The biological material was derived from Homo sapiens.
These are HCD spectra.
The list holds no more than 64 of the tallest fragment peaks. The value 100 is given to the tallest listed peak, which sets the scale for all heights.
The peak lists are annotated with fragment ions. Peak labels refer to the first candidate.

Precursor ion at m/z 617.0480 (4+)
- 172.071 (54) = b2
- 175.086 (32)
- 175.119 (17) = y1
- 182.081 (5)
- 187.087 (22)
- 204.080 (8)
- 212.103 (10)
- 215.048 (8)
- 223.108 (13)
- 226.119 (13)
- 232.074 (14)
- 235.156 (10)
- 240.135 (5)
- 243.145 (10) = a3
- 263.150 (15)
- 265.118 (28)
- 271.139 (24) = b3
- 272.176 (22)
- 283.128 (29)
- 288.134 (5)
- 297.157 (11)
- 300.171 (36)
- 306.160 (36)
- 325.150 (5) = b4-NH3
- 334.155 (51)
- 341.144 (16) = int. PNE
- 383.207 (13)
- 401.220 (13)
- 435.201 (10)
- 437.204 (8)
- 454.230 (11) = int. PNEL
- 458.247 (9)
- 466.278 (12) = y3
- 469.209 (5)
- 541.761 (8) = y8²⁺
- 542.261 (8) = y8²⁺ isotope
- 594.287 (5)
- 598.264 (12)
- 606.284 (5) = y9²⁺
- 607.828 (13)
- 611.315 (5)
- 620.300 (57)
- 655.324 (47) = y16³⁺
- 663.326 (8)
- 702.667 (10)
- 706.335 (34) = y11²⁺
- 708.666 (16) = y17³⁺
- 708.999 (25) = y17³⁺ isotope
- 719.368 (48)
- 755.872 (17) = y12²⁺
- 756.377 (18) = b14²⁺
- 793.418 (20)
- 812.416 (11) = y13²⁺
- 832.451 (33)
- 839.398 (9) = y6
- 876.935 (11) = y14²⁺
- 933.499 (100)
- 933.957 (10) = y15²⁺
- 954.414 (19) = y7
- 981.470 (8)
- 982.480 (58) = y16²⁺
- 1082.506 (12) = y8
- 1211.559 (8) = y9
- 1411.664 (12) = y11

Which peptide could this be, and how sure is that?
1. GNVAC(+57.02)PNELVSLEKDEEDYKR, probability 0.99

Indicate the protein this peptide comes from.
Leucine-rich melanocyte differentiation-associated protein (LRMDA, Q9H2I8), residues 83 to 103.

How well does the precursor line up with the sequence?
Computed m/z 617.0458, giving +3.6 ppm error.

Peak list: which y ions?
y1, y3, y6, y7, y8, y9, y11, y12, y13, y14, y15, y16 and y17.

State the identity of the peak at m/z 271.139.
The ion at m/z 271.139 is b3, corresponding to the first 3 residues (GNV), charge 1+.